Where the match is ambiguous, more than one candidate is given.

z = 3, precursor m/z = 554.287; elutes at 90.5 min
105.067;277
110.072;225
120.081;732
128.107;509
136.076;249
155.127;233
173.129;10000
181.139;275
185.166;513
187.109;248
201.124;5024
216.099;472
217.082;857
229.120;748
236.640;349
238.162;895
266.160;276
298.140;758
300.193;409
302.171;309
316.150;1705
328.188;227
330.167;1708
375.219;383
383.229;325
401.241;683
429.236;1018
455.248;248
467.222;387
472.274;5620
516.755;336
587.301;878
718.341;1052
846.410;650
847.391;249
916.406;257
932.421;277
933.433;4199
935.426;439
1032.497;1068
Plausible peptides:
- SIVTDLVSQMDPHGR[Label:13C(6)] [confident]
Modified residues: a heavy SILAC label on R15
Chemical formula: C63[13C]6H115N21O24S
Monoisotopic mass: 1659.8346 Da
Cleavages seen: 11 of 14
Protein match: Dynamin-like GTPase OPA1, mitochondrial (OPA1, O60313)
Residues: 446-460
Species: Homo sapiens
Measured neutral mass: 1659.839 Da
Peak identities: y1 = 181.14, y2 = 238.16, y3 = 375.22, y4 = 472.27, y4²⁺ = 236.64, y5 = 587.30, y6 = 718.34, y8 = 933.43, y8²⁺ = 467.22, y9 = 1032.50, y9²⁺ = 516.76, b2 = 201.12, b3 = 300.19, b4 = 401.24, y4-NH3 = 455.25, y8-NH3 = 916.41, b4-H2O = 383.23, a2 = 173.13, VS internal = 187.11, SQ internal = 216.10, TD internal = 217.08, DL internal = 229.12, VTD-H2O internal = 298.14, VTD internal = 316.15, DLV internal = 328.19, TDL internal = 330.17, IVTD internal = 429.24, imm H = 110.07

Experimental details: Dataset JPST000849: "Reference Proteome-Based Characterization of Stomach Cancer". The biological material was derived from Homo sapiens. Sample conditions: strain: SNU-16; material: cells; health: stomach cancer; fraction: fraction 6. The proteins underwent trypsin digestion. Which instrument and fragmentation? Q Exactive and HCD.